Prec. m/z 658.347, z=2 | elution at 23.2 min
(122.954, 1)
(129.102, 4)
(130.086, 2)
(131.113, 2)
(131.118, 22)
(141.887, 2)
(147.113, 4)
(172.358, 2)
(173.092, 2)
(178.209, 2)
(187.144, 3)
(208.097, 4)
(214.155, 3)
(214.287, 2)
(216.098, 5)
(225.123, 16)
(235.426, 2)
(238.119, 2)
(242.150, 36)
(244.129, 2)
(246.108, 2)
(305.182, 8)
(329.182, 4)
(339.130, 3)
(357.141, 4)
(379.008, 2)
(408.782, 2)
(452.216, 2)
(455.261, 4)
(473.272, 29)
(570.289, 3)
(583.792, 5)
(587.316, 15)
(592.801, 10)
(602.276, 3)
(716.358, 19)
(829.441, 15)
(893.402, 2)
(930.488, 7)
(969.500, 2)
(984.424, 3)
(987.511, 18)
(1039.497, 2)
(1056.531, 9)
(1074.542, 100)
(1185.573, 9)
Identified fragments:
147.113  y1 +K
305.182  y3 +SA
473.272  y5 +PA
587.316  y6 +N
716.358  y7 +E
829.441  y8 +L
930.488  y9 +T
987.511  y10 +G
1074.542  y11 +S
242.150  b2 +IQ
329.182  b3 +S
129.102  y1-H2O
130.086  y1-NH3
455.261  y5-H2O
570.289  y6-NH3
969.500  y10-H2O
1056.531  y11-H2O
1185.573  y12-NH3
592.801  y12-H2O 2+
225.123  b2-NH3
214.155  a2
216.098  internal QS
246.108  internal SGT
Candidate: IQSGTLENPASAK
Probability: 0.99
Modifications: none | Monoisotopic mass: 1314.6779 Da | Explained intensity: 81% | Bond coverage: 9 of 12 | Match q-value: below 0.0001 | Neutral mass: 1314.679 Da

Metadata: The sample analysed here came from Flavobacterium johnsoniae UW101. Experimental condition: strain: UW101; extract: SDS-PAGE gel bands, trypsin digest. Protein cleavage by trypsin. Spectra from Orbitrap Fusion Lumos.